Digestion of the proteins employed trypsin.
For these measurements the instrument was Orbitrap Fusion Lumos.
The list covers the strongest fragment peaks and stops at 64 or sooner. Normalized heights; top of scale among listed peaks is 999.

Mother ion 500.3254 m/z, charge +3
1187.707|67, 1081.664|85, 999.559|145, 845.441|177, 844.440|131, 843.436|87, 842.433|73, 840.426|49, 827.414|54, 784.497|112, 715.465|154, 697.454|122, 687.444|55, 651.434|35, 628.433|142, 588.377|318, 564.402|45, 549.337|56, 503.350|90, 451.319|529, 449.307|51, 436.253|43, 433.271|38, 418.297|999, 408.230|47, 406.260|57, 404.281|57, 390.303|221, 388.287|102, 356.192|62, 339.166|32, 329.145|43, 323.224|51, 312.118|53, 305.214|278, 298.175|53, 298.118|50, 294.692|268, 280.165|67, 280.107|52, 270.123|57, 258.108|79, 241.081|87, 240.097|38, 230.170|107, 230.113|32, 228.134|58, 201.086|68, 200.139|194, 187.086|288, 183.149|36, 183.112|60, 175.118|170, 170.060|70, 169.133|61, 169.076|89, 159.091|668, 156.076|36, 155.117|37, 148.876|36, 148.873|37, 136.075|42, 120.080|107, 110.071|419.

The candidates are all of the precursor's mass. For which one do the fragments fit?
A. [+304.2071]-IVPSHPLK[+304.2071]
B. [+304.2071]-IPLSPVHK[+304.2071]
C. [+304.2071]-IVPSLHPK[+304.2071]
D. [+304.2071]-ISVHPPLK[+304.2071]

[+304.2071]-IPLSPVHK[+304.2071], choice B. Matched b and y ions per candidate: 4 for A, 9 for B, 3 for C and 4 for D.

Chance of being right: 99%
Peak identities: 451.319 is y1+ +K[+304.2071]; 588.377 is y2+ +H; 294.692 is y2++; 687.444 is y3+ +V; 784.497 is y4+ +P; 1081.664 is y7+ +PLS; 418.297 is b1+ +[+304.2071]-I; 628.433 is b3+ +PL; 715.465 is b4+ +S; 697.454 is b4-H2O+; 390.303 is a1+; 280.165 is internal PLS-H2O; 298.175 is internal PLS; 110.071 is imm(H); 305.214 is intact tag